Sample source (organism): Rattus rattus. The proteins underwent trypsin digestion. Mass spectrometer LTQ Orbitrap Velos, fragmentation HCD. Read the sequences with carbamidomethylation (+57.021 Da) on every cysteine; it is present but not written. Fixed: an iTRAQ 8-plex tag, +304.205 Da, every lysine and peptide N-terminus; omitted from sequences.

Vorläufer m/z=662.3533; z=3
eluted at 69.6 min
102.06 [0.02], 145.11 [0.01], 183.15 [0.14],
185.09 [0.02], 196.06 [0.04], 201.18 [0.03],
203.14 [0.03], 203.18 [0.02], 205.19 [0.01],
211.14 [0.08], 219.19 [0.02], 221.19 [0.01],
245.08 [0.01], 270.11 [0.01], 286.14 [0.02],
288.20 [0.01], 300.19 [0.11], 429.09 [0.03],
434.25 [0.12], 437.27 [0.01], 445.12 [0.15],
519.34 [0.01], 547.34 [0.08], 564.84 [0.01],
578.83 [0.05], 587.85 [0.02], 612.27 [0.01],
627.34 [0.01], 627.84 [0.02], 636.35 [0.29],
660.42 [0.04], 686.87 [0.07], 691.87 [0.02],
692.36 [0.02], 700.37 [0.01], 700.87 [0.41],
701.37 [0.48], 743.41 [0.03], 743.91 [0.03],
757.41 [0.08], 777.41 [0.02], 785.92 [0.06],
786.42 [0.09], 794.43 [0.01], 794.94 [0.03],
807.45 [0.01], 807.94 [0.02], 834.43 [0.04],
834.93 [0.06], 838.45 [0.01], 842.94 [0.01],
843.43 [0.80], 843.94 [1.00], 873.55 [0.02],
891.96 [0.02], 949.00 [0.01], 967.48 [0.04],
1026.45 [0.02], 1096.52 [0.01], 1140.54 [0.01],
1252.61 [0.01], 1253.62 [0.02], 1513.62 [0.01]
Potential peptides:
1. ELLGRGPEDEIGDPLA: 99%
Modifications: only the fixed ones; Formula: C79[13C]7H141N22[15N]O30; Mass error: -2.0 ppm; From protein: Prolow-density lipoprotein receptor-related protein 1 (Lrp1, G3V928); Observed mass: 1984.038 Da; Residues the ladder does not order: G4-R5, G6-E8, L15-A16
Interpreted peaks: 102.06 is immonium E | 183.15 is int. PL-28 | 203.14 is y2 | 211.14 is int. PL | 245.08 is int. ED | 270.11 is int. GDP | 286.14 is int. IGD | 300.19 is y3 | 434.25 is b1 | 437.27 is b5^2 | 519.34 is a2 | 547.34 is b2 | 578.83 is b8^2 | 627.34 is b9-18^2 | 627.84 is b9-17^2 | 636.35 is b9^2 | 660.42 is b3 | 691.87 is b10-18^2 | 692.36 is b10-17^2 | 700.87 is b10^2 | 701.37 is b10^2 iso1 | 757.41 is b11^2 | 777.41 is b12-17^2 | 785.92 is b12^2 | 786.42 is b12^2 iso1 | 834.43 is b13-18^2 | 834.93 is b13-17^2 | 843.43 is b13^2 | 843.94 is b13^2 iso1 | 873.55 is b5 | 891.96 is b14^2